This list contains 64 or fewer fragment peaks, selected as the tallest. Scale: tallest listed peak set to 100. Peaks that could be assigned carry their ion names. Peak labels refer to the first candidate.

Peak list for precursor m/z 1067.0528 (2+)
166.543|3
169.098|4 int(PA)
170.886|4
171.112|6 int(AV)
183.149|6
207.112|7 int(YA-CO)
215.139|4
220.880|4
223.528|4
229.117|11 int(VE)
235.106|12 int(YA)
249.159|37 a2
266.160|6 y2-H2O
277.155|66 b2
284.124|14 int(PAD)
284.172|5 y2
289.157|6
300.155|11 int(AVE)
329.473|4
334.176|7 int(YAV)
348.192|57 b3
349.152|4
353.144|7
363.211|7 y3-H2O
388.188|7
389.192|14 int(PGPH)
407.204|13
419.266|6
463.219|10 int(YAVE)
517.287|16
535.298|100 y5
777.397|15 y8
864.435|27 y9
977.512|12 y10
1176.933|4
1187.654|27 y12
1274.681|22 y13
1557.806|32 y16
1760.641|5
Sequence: IYAVEPADSPILSGGQPGPHK, probability 0.99
Chemical formula: C96H149N25O30
Calculated mass: 2132.0902 Da
Explained intensity: 84%
Backbone bonds with an ion: 10 of 20
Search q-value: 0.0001
Organism: Priestia megaterium
Residues the ladder does not order: I1-Y2, V4-E5, P6-D8, P10-I11, G14-Q16, P17-P19, H20-K21

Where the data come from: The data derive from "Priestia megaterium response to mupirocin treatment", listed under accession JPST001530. Species of origin: Priestia megaterium NBRC 15308 = ATCC 14581. Sample details: strain: NBRC 15308 (ATCC 14581). For digestion, trypsin was used. Spectrometer: Q Exactive.